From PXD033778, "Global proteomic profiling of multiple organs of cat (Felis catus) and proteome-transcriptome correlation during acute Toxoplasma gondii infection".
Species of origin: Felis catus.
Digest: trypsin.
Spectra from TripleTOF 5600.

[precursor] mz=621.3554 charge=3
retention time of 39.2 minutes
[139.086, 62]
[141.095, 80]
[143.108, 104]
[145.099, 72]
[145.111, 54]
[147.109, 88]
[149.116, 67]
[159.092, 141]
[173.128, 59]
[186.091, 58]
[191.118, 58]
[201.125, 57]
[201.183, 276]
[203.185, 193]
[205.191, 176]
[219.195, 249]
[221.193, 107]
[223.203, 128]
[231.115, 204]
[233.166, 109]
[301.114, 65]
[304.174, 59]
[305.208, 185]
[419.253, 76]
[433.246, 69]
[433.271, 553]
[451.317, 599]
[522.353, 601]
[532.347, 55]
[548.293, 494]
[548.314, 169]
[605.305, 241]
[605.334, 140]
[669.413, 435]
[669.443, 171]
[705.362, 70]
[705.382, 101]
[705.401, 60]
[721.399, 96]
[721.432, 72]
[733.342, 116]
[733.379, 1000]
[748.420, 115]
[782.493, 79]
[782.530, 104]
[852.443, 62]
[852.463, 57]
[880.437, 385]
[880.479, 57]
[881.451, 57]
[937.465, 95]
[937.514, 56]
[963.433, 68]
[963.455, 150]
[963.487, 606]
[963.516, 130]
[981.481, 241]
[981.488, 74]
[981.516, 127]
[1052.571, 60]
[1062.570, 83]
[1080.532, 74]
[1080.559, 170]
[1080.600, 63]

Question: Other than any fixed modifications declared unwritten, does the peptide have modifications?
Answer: Yes, the following: an iTRAQ 8-plex tag on the N-terminus and an iTRAQ 8-plex tag on K11.

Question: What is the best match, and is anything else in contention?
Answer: [+304.2054]-QDGQFTVLFAK[+304.2054] [almost certain]

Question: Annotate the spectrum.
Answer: internal DGQ (301.114), whole tag (305.208), b1 (433.271), y1 (451.317), y2 (522.353), b2 (548.293), b3 (605.305), y3 (669.413), a4 (705.382), b4 (733.379), y4 (782.493), a5 (852.443), b5 (880.437), b6-H2O (963.487), b6 (981.488), b7-H2O (1062.570), b7 (1080.559)

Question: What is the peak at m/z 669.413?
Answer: Assignment for m/z 669.413: y3, i.e. the last 3 residues (FAK), charge 1+.

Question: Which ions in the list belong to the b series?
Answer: b1, b2, b3, b4, b5, b6 and b7.

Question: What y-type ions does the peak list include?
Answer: y1, y2, y3 and y4.